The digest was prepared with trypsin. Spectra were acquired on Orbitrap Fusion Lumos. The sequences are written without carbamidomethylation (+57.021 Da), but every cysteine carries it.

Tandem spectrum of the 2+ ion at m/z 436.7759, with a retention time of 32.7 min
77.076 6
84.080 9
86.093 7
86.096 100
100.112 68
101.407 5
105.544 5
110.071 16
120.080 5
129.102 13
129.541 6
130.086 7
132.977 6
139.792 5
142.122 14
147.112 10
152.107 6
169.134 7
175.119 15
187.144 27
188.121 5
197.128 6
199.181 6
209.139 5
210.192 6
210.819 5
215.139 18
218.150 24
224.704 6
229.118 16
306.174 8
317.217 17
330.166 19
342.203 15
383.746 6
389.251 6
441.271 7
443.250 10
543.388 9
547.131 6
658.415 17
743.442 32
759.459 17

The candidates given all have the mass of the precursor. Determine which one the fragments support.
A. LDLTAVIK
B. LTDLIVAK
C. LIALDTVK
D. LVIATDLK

Result: B, LTDLIVAK. The b and y ions that match come to 5 for A, 9 for B, 2 for C and 2 for D.

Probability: 0.99
Labelled peaks: {"84.08": "K-NH3 immonium", "86.10": "L/I immonium", "129.10": "y1-H2O", "130.09": "y1-NH3", "147.11": "y1", "187.14": "a2", "197.13": "b2-H2O", "215.14": "b2", "218.15": "y2", "229.12": "int DL", "317.22": "y3", "330.17": "b3", "342.20": "int DLI", "441.27": "int DLIV", "443.25": "b4", "543.39": "y5", "658.42": "y6", "759.46": "y7"}